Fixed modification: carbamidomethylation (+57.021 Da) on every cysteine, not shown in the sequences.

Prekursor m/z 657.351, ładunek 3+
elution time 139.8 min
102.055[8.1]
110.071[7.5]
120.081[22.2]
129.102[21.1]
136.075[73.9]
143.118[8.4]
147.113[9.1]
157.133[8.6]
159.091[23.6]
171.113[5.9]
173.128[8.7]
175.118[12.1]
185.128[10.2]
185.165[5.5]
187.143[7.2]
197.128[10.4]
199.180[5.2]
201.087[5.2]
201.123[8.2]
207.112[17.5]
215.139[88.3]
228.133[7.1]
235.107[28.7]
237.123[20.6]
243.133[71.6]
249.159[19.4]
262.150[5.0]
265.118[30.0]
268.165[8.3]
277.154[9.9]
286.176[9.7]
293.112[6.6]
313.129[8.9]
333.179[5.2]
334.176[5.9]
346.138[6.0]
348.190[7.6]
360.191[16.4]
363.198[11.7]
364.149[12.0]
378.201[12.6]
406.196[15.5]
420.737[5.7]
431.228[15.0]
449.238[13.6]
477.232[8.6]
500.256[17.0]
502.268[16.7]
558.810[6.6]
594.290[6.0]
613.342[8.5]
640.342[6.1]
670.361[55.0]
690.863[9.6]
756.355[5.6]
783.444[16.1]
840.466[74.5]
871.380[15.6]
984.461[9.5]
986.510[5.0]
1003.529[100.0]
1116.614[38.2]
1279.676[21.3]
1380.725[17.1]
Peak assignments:
- y1 +R, 175.118
- y2 +S, 262.150
- y3 +T, 363.198
- y4 +H, 500.256
- y5 +L, 613.342
- y6 +G, 670.361
- y7 +I, 783.444
- y8 +G, 840.466
- y8++, 420.737
- y9 +Y, 1003.529
- y9++, 502.268
- y10 +I, 1116.614
- y10++, 558.810
- y11 +Y, 1279.676
- y11++, 640.342
- y12 +T, 1380.725
- y12++, 690.863
- b2 +IE, 243.133
- b3 +Y, 406.196
- b4 +A, 477.232
- y9-NH3, 986.510
- a2, 215.139
- a3, 378.201
- a4, 449.238
- GI-CO internal, 143.118
- AL-CO internal, 157.133
- GI internal, 171.113
- AL internal, 185.128
- YA-CO internal, 207.112
- GIG internal, 228.133
- YA internal, 235.107
- TY-CO internal, 237.123
- YI-CO internal, 249.159
- TY internal, 265.118
- ALT-H2O internal, 268.165
- YI internal, 277.154
- ALT internal, 286.176
- EY internal, 293.112
- IYG internal, 334.176
- EYA-H2O internal, 346.138
- YAL internal, 348.190
- EYA internal, 364.149
- immonium E, 102.055
- immonium H, 110.071
- immonium Y, 136.075
Candidate peptides:
#1 IEYALTYIYGIGLHTSR | 0.99
Monoisotopic mass: 1969.0309 Da; Matched intensity: 82%; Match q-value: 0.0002; Neutral mass: 1969.031 Da

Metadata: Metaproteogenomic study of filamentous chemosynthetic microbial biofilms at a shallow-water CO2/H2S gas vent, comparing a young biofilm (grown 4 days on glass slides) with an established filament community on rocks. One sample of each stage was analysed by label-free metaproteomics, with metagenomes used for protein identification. The digesting enzyme was trypsin.